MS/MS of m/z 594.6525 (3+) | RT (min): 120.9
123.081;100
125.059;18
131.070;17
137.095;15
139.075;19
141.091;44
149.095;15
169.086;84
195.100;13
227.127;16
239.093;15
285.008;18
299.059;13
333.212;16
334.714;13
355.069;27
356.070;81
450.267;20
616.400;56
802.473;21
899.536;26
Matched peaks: y3 = 333.212, y8^2+ = 450.267, y6 = 616.400, y7 = 802.473, y8 = 899.536
Candidate: AGAGEELPASPWGIISVK (60%)

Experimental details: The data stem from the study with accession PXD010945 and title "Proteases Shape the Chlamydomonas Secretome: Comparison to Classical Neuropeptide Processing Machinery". The sample was taken from Chlamydomonas reinhardtii. The sample: material: soluble secretome of mating gametes; extract: SDS-PAGE gel slice, tryptic digest. The sample was digested using trypsin. Which instrument? Orbitrap Fusion.